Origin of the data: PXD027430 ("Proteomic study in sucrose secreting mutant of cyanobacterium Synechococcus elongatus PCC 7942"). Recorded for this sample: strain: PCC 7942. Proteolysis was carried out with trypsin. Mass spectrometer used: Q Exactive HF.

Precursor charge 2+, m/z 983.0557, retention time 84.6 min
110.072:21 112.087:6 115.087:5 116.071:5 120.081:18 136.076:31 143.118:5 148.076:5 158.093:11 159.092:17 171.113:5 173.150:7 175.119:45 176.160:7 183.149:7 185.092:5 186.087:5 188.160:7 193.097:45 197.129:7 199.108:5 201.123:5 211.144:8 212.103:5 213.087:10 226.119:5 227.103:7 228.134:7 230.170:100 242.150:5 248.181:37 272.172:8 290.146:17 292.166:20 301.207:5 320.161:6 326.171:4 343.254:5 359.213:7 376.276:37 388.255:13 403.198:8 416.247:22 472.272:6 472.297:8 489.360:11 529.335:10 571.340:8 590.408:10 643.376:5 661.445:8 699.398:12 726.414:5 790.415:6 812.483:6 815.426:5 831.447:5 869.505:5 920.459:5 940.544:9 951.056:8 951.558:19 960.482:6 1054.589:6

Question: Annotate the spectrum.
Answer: 230.170 [cleaved tag], 376.276 [y1+], 416.247 [b1+], 159.092 [immonium W], 388.255 [a1+], 489.360 [y2+], 590.408 [y3+], 529.335 [b2+], 940.544 [b7-CH4SO+], 661.445 [y4+], 951.056 [precursor-CH4SO++], 790.415 [b5+], 1054.589 [b8-CH4SO+], 726.414 [b5-CH4SO+], 643.376 [b4+]

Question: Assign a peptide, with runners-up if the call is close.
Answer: [+229.1629]-WLGGM[+15.9949]LTNWATIK[+229.1629]
Chance of being right: 0.99

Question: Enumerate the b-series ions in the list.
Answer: b1, b2, b4 and b5.

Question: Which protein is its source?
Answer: Small ribosomal subunit protein uS2 (rpsB, Q31K59), residues 96 to 108; number of other genes with the same peptide: 1.